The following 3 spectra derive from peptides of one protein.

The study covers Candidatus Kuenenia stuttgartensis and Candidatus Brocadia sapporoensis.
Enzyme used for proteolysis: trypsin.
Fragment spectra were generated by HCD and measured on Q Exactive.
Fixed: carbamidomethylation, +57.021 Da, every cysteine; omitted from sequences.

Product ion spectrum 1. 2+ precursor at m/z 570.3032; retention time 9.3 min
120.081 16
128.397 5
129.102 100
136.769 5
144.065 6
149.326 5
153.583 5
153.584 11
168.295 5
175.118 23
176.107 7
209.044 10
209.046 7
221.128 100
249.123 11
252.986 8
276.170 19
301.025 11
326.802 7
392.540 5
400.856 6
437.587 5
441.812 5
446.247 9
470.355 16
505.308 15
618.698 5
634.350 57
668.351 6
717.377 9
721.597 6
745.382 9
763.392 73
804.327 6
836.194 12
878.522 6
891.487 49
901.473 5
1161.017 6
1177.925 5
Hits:
#1 TFKEETTKR, 0.99
Peaks accounted for:
120.08,imm F
175.12,y1
221.13,a2
249.12,b2
276.17,FK internal
446.25,y7(2+)
505.31,y4
634.35,y5
745.38,y6-H2O
763.39,y6
891.49,y7

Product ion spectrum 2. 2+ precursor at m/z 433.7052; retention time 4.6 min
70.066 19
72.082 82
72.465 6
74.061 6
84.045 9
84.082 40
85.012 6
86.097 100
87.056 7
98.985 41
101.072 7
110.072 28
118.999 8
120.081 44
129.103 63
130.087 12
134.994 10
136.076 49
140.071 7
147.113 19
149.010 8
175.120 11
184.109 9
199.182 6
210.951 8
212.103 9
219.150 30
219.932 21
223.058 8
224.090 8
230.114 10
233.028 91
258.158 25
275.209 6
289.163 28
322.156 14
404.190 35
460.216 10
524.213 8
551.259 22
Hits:
#1 QTISDM[+15.9949]R, 0.90
Peaks accounted for:
74.06,imm T
84.05,imm Q-NH3
86.10,imm L/I
101.07,a1
175.12,y1
212.10,b2-H2O
230.11,b2
258.16,y2-CH4SO
322.16,y2
460.22,y4-CH4SO
524.21,y4

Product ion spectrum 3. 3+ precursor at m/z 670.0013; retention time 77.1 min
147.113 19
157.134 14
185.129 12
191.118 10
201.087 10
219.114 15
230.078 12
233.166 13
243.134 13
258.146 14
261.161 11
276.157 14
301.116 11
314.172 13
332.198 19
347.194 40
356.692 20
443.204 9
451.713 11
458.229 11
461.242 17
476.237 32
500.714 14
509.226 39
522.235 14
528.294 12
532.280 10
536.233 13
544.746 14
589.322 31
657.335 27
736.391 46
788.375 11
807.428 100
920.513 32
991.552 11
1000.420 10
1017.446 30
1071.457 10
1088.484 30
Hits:
#1 RKNEEMNDAIAFLEAEK, 0.99
Peaks accounted for:
147.11,y1
157.13,AI-CO internal
185.13,AI internal
191.12,AF-CO internal
201.09,EA internal
219.11,AF internal
230.08,ND internal
233.17,FL-CO internal
243.13,LE internal
258.15,y2-H2O
261.16,FL internal
276.16,y2
301.12,NDA internal
314.17,LEA internal
332.20,IAF internal
347.19,y3
443.20,b7-NH3(2+)
451.71,b7(2+)
458.23,y4-H2O
461.24,AFLE internal
476.24,y4
500.71,b8-NH3(2+)
509.23,b8(2+)
528.29,b4
536.23,b9-NH3(2+)
544.75,b9(2+)
589.32,y5
657.34,b5
736.39,y6
788.38,b6
807.43,y7
920.51,y8
991.55,y9
1000.42,b8-NH3
1017.45,b8
1071.46,b9-NH3
1088.48,b9

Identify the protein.
Uncharacterized protein (KsCSTR_14590, Q1Q1C8, Kuenenia stuttgartiensis).

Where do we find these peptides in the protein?
TFKEETTKR (50-58), RKNEEMNDAIAFLEAEK (99-115), QTISDMR (134-140).

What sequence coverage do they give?
In residues: 33 of 143, or 23%.